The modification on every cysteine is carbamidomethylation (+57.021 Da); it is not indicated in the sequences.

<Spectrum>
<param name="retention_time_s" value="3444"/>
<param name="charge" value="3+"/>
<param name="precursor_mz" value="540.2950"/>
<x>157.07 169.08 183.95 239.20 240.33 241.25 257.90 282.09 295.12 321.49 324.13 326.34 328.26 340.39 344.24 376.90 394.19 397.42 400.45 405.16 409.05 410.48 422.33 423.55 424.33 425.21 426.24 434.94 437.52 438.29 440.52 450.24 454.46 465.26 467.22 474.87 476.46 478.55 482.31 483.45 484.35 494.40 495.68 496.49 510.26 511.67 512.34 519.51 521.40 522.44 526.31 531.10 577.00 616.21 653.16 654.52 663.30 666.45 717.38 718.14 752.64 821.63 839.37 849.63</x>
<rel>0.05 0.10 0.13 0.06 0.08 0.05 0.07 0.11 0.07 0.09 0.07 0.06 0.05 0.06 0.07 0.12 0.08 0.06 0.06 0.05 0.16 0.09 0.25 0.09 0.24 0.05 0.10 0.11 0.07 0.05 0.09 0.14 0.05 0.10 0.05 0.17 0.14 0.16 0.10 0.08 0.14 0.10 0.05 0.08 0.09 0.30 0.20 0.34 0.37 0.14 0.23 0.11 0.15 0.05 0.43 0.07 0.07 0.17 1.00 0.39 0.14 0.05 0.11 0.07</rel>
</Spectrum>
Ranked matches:
* ANPIATIVSVAM[Oxidation]M[Oxidation]LR | almost certain
Modified residues: oxidation on M12 and oxidation on M13
Molecular formula: C69H123N19O21S2
Precursor error: +3.0 ppm
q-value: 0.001
Protein: 3-isopropylmalate dehydrogenase (leuB, A0ABY6HBA0)
Protein positions: 289-303
Taxon: Acetobacterium wieringae
Neutral mass: 1617.863 Da
Stretches of unproven order: A1-N2, P3-A5, I7-V8, L14-R15
Labelled peaks: y5 = 653.16; y6^2 = 376.90; y7 = 839.37; y9^2 = 526.31; y10^2 = 577.00; y13^2 = 717.38; b5 = 467.22; b11^2 = 519.51; b13^2 = 666.45; y1-H2O = 157.07; b2-NH3 = 169.08; b5-NH3 = 450.24; b7-H2O = 663.30; b10-H2O^2 = 474.87; b11-H2O^2 = 510.26

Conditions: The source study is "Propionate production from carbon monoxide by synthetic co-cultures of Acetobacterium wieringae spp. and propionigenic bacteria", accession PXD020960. Species listed for the study: Acetobacterium wieringae and Anaerotignum neopropionicum DSM 3847. The sample: strain: Acetobacterium wieringae strain JM + Anaerotignum neopropionicum DSM 3847; material: cell pellet; treatment: carbon monoxide with 20 mM acetate; medium: basal medium with 1 mM formate, 0.1 g/L yeast extract, 20 mM acetate, CO/N2/CO2 (50:30:20) headspace; time: day 4; extract: SDS lysate, in-gel trypsin digest; fraction: gel slice 1. enzyme=trypsin. Spectra were acquired by CID fragmentation; the instrument was LTQ Orbitrap. Low-resolution MS/MS; allow 0.5 m/z on fragment masses.